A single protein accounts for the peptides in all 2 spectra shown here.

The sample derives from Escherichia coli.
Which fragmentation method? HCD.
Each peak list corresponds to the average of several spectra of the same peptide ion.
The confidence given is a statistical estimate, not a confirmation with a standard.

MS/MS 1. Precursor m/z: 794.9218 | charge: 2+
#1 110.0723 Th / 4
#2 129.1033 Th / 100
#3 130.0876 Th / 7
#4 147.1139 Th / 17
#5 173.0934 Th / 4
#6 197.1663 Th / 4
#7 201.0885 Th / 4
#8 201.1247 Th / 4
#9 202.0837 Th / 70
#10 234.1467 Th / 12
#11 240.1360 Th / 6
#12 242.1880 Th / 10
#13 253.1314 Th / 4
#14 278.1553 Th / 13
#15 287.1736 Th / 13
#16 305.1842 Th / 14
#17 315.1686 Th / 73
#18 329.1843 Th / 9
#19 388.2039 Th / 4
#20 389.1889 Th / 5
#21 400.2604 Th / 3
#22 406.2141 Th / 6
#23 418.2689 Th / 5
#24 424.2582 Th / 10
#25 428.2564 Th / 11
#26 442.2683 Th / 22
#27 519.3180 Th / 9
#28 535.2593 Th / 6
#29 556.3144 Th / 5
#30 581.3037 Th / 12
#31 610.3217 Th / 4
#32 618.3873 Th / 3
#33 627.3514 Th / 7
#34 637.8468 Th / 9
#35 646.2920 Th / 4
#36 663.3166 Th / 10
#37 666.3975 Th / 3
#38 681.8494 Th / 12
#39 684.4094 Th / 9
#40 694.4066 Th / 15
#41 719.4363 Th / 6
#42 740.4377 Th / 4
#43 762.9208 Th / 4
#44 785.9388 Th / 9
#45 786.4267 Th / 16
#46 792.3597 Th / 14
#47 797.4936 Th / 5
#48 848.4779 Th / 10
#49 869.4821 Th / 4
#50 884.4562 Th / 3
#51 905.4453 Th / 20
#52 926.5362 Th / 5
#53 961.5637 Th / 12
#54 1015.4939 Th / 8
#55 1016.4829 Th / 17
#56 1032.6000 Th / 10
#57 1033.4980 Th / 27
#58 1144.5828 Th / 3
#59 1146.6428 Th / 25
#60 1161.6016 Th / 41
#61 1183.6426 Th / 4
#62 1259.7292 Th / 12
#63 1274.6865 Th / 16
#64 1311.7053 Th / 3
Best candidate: SNIIKQLEQEQMK (very high)
Peak assignments: y(1)-18 (129.10) | b(3) (315.17) | b(2) (202.08) | y(9) (1161.60) | y(8) (1033.50) | y(7) (905.45) | y(1) (147.11) | y(8)-17 (1016.48) | y(10) (1274.69) | y(6) (792.36) | a(3) (287.17) | y(2) (278.16) | y(9)^2+ (581.30) | b(4) (428.26) | internal IK (242.19) | y(5) (663.32) | y(10)^2+ (637.85) | b(6) (684.41) | y(8)-18 (1015.49) | y(1)-17 (130.09) | y(4) (535.26) | y(3) (406.21) | y(3)-17 (389.19) | b(7) (797.49) | b(8) (926.54) | y(3)-18 (388.20) | b(10) (1183.64) | y(5)-17 (646.29) | y(9)-17 (1144.58) | b(6)-18 (666.40) | b(11) (1311.71) | a(4) (400.26)

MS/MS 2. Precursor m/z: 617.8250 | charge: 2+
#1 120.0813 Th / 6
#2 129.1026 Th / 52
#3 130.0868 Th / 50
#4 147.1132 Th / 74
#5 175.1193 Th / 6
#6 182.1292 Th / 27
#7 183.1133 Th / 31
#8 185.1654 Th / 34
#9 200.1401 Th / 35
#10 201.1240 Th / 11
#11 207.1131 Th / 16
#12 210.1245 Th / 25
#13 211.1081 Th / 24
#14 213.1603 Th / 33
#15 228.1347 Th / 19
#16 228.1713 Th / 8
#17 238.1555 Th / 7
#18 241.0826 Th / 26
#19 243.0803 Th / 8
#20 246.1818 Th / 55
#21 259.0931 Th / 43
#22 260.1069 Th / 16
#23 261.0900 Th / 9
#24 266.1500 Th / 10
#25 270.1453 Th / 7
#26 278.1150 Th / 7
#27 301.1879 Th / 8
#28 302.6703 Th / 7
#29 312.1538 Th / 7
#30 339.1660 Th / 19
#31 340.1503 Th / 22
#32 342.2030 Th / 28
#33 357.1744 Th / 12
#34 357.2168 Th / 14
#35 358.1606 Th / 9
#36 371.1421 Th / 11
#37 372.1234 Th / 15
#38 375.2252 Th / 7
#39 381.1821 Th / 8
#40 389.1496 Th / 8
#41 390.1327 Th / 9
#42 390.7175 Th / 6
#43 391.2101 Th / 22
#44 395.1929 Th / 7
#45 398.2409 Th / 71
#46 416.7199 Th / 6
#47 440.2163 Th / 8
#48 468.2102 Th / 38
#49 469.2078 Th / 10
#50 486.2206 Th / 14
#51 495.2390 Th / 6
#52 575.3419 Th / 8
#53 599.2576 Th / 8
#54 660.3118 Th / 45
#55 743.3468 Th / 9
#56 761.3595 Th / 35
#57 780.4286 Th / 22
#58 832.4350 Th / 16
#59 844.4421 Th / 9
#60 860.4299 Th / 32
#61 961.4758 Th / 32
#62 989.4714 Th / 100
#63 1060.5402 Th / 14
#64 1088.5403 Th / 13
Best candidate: SFRPGDTVEVK (very high)
Peak assignments: b(9) (989.47) | y(1) (147.11) | y(2) (246.18) | y(1)-18 (129.10) | y(1)-17 (130.09) | b(6) (660.31) | b(7) (761.36) | a(9) (961.48) | b(8) (860.43) | b(3) (391.21) | a(8) (832.44) | a(2) (207.11) | a(10) (1060.54) | y(3)-18 (357.22) | b(10) (1088.54) | y(8) (844.44) | b(7)-18 (743.35) | y(2)-18 (228.17) | b(7)^2+ (381.18) | y(5) (575.34) | y(3) (375.23) | b(9)^2+ (495.24) | imm(F) (120.08)

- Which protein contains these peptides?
  Large ribosomal subunit protein bL19 (rplS, P0A7K6).

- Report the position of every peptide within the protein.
  SNIIKQLEQEQMK (2-14), SFRPGDTVEVK (19-29).

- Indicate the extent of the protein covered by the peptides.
  24 of its 115 residues (21%).